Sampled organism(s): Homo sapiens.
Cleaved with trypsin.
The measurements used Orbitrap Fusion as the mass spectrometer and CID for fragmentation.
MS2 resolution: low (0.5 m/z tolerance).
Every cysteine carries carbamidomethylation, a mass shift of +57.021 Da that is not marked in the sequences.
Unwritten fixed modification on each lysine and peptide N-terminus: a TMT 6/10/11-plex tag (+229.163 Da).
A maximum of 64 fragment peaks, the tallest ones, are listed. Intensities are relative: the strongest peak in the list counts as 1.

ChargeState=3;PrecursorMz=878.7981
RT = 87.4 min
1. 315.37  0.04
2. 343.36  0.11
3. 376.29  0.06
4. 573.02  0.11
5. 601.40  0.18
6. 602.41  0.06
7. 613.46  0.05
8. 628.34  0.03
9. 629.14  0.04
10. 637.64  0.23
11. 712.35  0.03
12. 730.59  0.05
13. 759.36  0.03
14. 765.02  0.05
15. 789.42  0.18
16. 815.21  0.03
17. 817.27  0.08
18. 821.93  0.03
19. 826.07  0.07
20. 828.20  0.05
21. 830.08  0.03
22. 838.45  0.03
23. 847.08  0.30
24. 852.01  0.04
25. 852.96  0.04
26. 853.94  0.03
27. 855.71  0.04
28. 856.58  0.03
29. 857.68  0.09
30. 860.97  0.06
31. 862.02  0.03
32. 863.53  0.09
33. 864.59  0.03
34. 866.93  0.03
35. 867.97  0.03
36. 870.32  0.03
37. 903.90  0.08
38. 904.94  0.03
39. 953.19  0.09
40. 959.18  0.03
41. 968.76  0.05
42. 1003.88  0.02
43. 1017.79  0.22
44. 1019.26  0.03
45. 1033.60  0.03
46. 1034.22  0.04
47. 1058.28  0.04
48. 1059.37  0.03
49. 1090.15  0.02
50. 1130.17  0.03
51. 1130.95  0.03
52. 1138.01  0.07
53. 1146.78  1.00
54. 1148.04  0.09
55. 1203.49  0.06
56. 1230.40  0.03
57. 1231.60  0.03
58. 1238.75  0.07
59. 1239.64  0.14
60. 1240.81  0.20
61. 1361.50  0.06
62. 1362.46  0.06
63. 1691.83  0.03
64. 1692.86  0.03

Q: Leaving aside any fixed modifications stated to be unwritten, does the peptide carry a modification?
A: Negative.

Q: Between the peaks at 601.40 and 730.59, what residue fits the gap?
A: A gap of 129.19 fits glutamate (E), residue mass 129.04.

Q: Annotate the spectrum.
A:
y1 +K 376.29
y3 +PQ 601.40
y4 +E 730.59
y6++ +GK 573.02
y7++ +E 637.64
y10++ +GMD 789.42
y12++ +TE 903.90
y13++ +E 968.76
y14++ +M 1034.22
y16++ +PQ 1146.78
b1 +L 343.36
b10 1361.50
b13++ +EGK 953.19
b14++ +E 1017.79
b16++ +PQ 1130.17
y4-H2O 712.35
a1 315.37
y3 isotope 602.41
b10 isotope 1362.46

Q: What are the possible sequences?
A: LPQMETEGMDEGKEPQK
P(correct): 0.99
Lower-ranked matches: none in contention